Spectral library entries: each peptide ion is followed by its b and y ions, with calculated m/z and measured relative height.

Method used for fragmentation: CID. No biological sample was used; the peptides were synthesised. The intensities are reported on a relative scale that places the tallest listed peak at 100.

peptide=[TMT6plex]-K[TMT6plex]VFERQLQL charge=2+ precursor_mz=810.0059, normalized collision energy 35
(744.459 m/z, 100) <b8++>
(680.429 m/z, 39) <b7++>
(657.404 m/z, 28) <y5>
(962.608 m/z, 24) <b4>
(623.887 m/z, 20) <b6++>
(587.428 m/z, 18) <b1>
(559.858 m/z, 15) <b5++>
(1032.584 m/z, 15) <y8>
(686.497 m/z, 9) <b2>
(933.515 m/z, 9) <y7>
(833.565 m/z, 6) <b3>
(786.447 m/z, 5) <y6>
(481.807 m/z, 4) <b4++>
(1118.709 m/z, 3) <b5>
(1359.851 m/z, 3) <b7>
(1246.767 m/z, 1) <b6>

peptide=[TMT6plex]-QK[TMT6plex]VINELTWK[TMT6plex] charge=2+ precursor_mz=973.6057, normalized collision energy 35
(927.639 m/z, 100) <b4>
(1170.725 m/z, 82) <b6>
(376.276 m/z, 73) <y1>
(562.355 m/z, 59) <y2>
(663.403 m/z, 50) <y3>
(905.529 m/z, 50) <y5>
(814.555 m/z, 45) <b3>
(1019.572 m/z, 45) <y6>
(1283.809 m/z, 45) <b7>
(776.487 m/z, 41) <y4>
(715.487 m/z, 32) <b2>
(1041.682 m/z, 32) <b5>
(1132.656 m/z, 32) <y7>
(692.932 m/z, 23) <b8++>
(794.995 m/z, 23) <y9++>
(1384.856 m/z, 23) <b8>
(1570.936 m/z, 18) <b9>
(1588.983 m/z, 18) <y9>
(585.866 m/z, 14) <b6++>
(1231.725 m/z, 14) <y8>
(358.229 m/z, 9) <b1>
(453.268 m/z, 9) <y5++>
(642.408 m/z, 9) <b7++>
(566.832 m/z, 5) <y7++>

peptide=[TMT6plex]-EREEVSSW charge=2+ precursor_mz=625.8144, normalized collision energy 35
(523.769 m/z, 100) <b7++>
(387.203 m/z, 61) <b4++>
(515.314 m/z, 51) <b2>
(436.737 m/z, 24) <b5++>
(205.097 m/z, 20) <y1>
(292.129 m/z, 20) <y2>
(480.253 m/z, 20) <b6++>
(773.399 m/z, 17) <b4>
(872.468 m/z, 17) <b5>
(607.272 m/z, 15) <y5>
(892.416 m/z, 15) <y7>
(959.500 m/z, 15) <b6>
(1046.532 m/z, 15) <b7>
(359.213 m/z, 12) <b1>
(644.357 m/z, 7) <b3>
(446.712 m/z, 2) <y7++>
(478.230 m/z, 2) <y4>

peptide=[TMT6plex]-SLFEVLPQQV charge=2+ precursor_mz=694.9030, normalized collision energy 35
(918.550 m/z, 100) <b6>
(471.256 m/z, 72) <y4>
(805.466 m/z, 19) <b5>
(584.340 m/z, 17) <y5>
(1143.661 m/z, 4) <b8>
(246.145 m/z, 3) <y2>
(683.409 m/z, 2) <y6>
(706.397 m/z, 2) <b4>
(577.355 m/z, 1) <b3>

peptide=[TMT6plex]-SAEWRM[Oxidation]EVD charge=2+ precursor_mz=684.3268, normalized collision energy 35
(617.808 m/z, 100) <b8++>
(517.282 m/z, 84) <b3>
(568.274 m/z, 78) <b7++>
(851.372 m/z, 49) <y6>
(430.235 m/z, 18) <b5++>
(703.361 m/z, 8) <b4>
(317.202 m/z, 7) <b1>
(859.462 m/z, 7) <b5>
(388.239 m/z, 5) <b2>
(503.753 m/z, 5) <b6++>
(509.191 m/z, 4) <y4>
(980.414 m/z, 4) <y7>
(1051.451 m/z, 4) <y8>
(665.292 m/z, 3) <y5>
(233.113 m/z, 2) <y2>

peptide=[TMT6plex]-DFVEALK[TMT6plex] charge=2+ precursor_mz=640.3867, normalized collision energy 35
(560.397 m/z, 100) <y3>
(689.440 m/z, 87) <y4>
(720.377 m/z, 87) <b4>
(345.197 m/z, 82) <b1>
(376.276 m/z, 81) <y1>
(492.266 m/z, 74) <b2>
(591.334 m/z, 73) <b3>
(791.414 m/z, 61) <b5>
(935.576 m/z, 61) <y6>
(489.360 m/z, 50) <y2>
(788.508 m/z, 50) <y5>
(904.498 m/z, 42) <b6>

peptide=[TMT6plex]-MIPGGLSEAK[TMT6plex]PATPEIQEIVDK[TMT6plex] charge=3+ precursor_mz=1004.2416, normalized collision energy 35
(1269.215 m/z, 100) <y20++>
(721.926 m/z, 67) <b10++>
(474.295 m/z, 42) <b2>
(969.542 m/z, 42) <b15++>
(856.495 m/z, 36) <b13++>
(1318.224 m/z, 35) <b21++>
(1299.736 m/z, 34) <y9>
(1568.873 m/z, 33) <y12>
(376.276 m/z, 31) <y1>
(361.211 m/z, 25) <b1>
(805.971 m/z, 16) <b12++>
(1154.635 m/z, 16) <b18++>
(1260.711 m/z, 13) <b20++>
(590.371 m/z, 11) <y3>
(703.455 m/z, 11) <y4>
(1325.757 m/z, 11) <y21++>
(1442.844 m/z, 11) <b10>
(963.569 m/z, 9) <y13++>
(1073.640 m/z, 9) <y7>
(491.303 m/z, 8) <y2>
(960.556 m/z, 8) <y6>
(1090.114 m/z, 7) <b17++>
(1107.125 m/z, 7) <y16++>
(1211.177 m/z, 7) <b19++>
(1220.689 m/z, 7) <y19++>
(832.498 m/z, 6) <y5>
(1014.549 m/z, 6) <b8>
(1085.586 m/z, 6) <b9>
(1192.178 m/z, 6) <y18++>
(1400.783 m/z, 6) <y10>
(798.474 m/z, 4) <b6>
(1026.084 m/z, 4) <b16++>
(685.390 m/z, 3) <b5>
(770.452 m/z, 3) <b11++>
(784.940 m/z, 3) <y12++>
(885.507 m/z, 3) <b7>
(1063.609 m/z, 3) <y15++>
(628.369 m/z, 2) <b4>
(1163.667 m/z, 2) <y17++>
(1202.683 m/z, 2) <y8>
(1471.821 m/z, 2) <y11>
(1711.982 m/z, 2) <b13>
(650.372 m/z, 1) <y9++>
(700.895 m/z, 1) <y10++>
(1610.934 m/z, 1) <b12>

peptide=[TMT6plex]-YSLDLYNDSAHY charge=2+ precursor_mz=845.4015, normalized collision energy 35
(754.865 m/z, 100) <b11++>
(1371.663 m/z, 36) <b10>
(708.377 m/z, 22) <b4>
(1213.594 m/z, 19) <b8>
(821.461 m/z, 12) <b5>
(982.427 m/z, 12) <y8>
(319.140 m/z, 10) <y2>
(984.524 m/z, 9) <b6>
(1300.626 m/z, 8) <b9>
(477.209 m/z, 6) <y4>
(706.279 m/z, 5) <y6>
(1098.567 m/z, 5) <b7>
(593.350 m/z, 3) <b3>
(869.342 m/z, 3) <y7>
(1297.570 m/z, 3) <y11>
(393.234 m/z, 2) <b1>
(480.266 m/z, 2) <b2>
(592.236 m/z, 2) <y5>
(1097.453 m/z, 2) <y9>
(390.177 m/z, 1) <y3>

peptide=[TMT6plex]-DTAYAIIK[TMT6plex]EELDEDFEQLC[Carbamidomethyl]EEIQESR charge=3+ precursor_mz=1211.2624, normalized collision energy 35
(911.006 m/z, 100) <b12++>
(1033.041 m/z, 40) <b14++>
(796.950 m/z, 33) <b10++>
(1291.595 m/z, 29) <y10>
(1163.536 m/z, 26) <y9>
(1567.706 m/z, 24) <y12>
(1106.575 m/z, 23) <b15++>
(1235.125 m/z, 23) <b17++>
(975.527 m/z, 22) <b13++>
(1050.452 m/z, 21) <y8>
(853.492 m/z, 19) <b11++>
(977.551 m/z, 19) <b7>
(1811.775 m/z, 19) <y14>
(864.466 m/z, 18) <b6>
(632.336 m/z, 16) <y5>
(751.382 m/z, 16) <b5>
(1171.096 m/z, 16) <b16++>
(517.282 m/z, 15) <b3>
(732.429 m/z, 14) <b9++>
(680.345 m/z, 13) <b4>
(667.908 m/z, 12) <b8++>
(1558.253 m/z, 12) <y23++>
(1476.721 m/z, 8) <y22++>
(1593.771 m/z, 8) <y24++>
(446.245 m/z, 6) <b2>
(890.421 m/z, 6) <y7>
(761.379 m/z, 5) <y6>
(906.391 m/z, 5) <y14++>
(1149.489 m/z, 5) <y18++>
(1557.267 m/z, 5) <b22++>
(1384.660 m/z, 4) <y20++>
(1420.637 m/z, 4) <y11>
(1729.334 m/z, 4) <b25++>
(784.357 m/z, 3) <y12++>
(1020.447 m/z, 3) <y16++>
(1334.808 m/z, 3) <b8>
(1685.818 m/z, 3) <b24++>
(1705.978 m/z, 3) <b11>
(1926.802 m/z, 3) <y15>
(345.197 m/z, 2) <b1>
(391.194 m/z, 2) <y3>
(525.730 m/z, 2) <y8++>
(1371.683 m/z, 2) <b19++>
(1592.894 m/z, 2) <b10>
(1682.733 m/z, 2) <y13>
(1821.005 m/z, 2) <b12>
(519.252 m/z, 1) <y4>
(1084.968 m/z, 1) <y17++>

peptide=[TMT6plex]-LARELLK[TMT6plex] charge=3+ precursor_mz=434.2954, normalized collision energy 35
(376.276 m/z, 100) <y1>
(489.360 m/z, 68) <y2>
(350.221 m/z, 34) <b4++>
(285.700 m/z, 32) <b3++>
(463.305 m/z, 30) <b6++>
(602.444 m/z, 28) <y3>
(414.291 m/z, 16) <b2>
(406.763 m/z, 13) <b5++>
(731.486 m/z, 13) <y4>
(479.816 m/z, 12) <y6++>
(343.254 m/z, 9) <b1>
(245.184 m/z, 7) <y2++>
(301.726 m/z, 3) <y3++>
(188.642 m/z, 2) <y1++>

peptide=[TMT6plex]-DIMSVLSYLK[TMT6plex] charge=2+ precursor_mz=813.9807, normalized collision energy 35
(739.455 m/z, 100) <y4>
(852.539 m/z, 91) <y5>
(888.506 m/z, 67) <b6>
(1038.640 m/z, 62) <y7>
(775.422 m/z, 56) <b5>
(1169.680 m/z, 50) <y8>
(676.354 m/z, 49) <b4>
(376.276 m/z, 43) <y1>
(652.423 m/z, 43) <y3>
(589.322 m/z, 42) <b3>
(489.360 m/z, 41) <y2>
(345.197 m/z, 39) <b1>
(975.538 m/z, 35) <b7>
(458.281 m/z, 33) <b2>
(1251.686 m/z, 33) <b9>
(1282.764 m/z, 33) <y9>
(951.608 m/z, 25) <y6>
(1138.602 m/z, 10) <b8>
(585.344 m/z, 3) <y8++>
(641.886 m/z, 1) <y9++>

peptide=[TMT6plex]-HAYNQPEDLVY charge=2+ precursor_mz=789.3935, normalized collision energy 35
(649.322 m/z, 100) <b9++>
(698.857 m/z, 78) <b10++>
(592.780 m/z, 33) <b8++>
(843.431 m/z, 18) <b5>
(735.356 m/z, 5) <y6>
(535.267 m/z, 3) <b7++>
(601.330 m/z, 2) <b3>
(715.372 m/z, 2) <b4>
(1069.526 m/z, 2) <b7>
(1184.553 m/z, 2) <b8>
(422.219 m/z, 1) <b5++>
(1297.637 m/z, 1) <b9>